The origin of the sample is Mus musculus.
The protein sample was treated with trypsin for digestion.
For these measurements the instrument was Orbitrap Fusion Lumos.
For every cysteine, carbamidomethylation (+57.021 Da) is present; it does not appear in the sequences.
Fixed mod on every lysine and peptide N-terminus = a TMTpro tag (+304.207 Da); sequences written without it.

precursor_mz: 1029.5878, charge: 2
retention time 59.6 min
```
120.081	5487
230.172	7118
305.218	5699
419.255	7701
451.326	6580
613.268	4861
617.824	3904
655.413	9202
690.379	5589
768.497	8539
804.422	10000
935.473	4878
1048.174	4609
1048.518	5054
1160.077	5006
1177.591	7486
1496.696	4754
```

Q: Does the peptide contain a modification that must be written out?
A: No, nothing to report.

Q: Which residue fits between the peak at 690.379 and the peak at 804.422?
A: The separation is 114.043, consistent with asparagine (N) at residue mass 114.043.

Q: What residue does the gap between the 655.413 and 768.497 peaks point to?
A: Taking the difference yields 113.084, in agreement with leucine or isoleucine (L/I), residue mass 113.084.

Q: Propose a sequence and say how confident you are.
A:
1) NAAENMLEILGFK (0.99)

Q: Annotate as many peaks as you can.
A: b5 804.422 | y3 655.413 | y4 768.497 | b1 419.255 | b8 1177.591 | y1 451.326 | tag ion 305.218 | b4 690.379 | immonium F 120.081

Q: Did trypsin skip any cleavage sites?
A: No missed sites.